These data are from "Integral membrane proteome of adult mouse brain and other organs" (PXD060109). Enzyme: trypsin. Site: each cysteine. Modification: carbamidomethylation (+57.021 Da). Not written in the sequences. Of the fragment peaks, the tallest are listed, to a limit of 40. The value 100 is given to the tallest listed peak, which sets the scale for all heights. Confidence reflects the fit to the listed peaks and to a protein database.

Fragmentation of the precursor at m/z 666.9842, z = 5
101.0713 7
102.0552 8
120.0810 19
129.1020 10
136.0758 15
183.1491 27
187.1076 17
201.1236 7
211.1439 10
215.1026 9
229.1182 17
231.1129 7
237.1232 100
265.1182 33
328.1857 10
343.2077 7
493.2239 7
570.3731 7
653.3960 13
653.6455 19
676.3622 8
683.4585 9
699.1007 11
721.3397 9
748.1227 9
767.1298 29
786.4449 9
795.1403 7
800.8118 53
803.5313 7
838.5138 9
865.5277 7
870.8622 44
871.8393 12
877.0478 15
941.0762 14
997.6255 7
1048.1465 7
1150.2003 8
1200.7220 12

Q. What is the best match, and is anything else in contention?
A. TYLDVEPITGFTLQFAKRLQVNILVKPAR
Match confidence: 99%

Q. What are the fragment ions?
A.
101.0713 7 immonium Q
102.0552 8 immonium E
120.0810 19 immonium F
129.1020 10 ?
136.0758 15 immonium Y
183.1491 27 internal PI-28
187.1076 17 internal DV-28
201.1236 7 internal LD-28
211.1439 10 internal PI
215.1026 9 internal DV
229.1182 17 internal LD
231.1129 7 ?
237.1232 100 a2
265.1182 33 b2
328.1857 10 internal LDV
343.2077 7 y3
493.2239 7 b4
570.3731 7 y5
653.3960 13 ?
653.6455 19 ?
676.3622 8 ?
683.4585 9 y6
699.1007 11 y18^3
721.3397 9 b6
748.1227 9 y19^3
767.1298 29 y20^3
786.4449 9 ?
795.1403 7 ?
800.8118 53 y21^3
803.5313 7 y14^2
838.5138 9 y22^3
865.5277 7 ?
870.8622 44 y23^3
871.8393 12 ?
877.0478 15 y15^2
941.0762 14 y16^2
997.6255 7 y17^2
1048.1465 7 y18^2
1150.2003 8 y20^2
1200.7220 12 y21^2

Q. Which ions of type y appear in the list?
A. y3, y5, y6, y14, y15, y16, y17, y18, y19, y20, y21, y22 and y23.

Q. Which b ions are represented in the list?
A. b2, b4 and b6.

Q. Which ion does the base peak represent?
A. m/z 237.1232 is a2: the first 2 residues (TY), charge 1+, minus CO.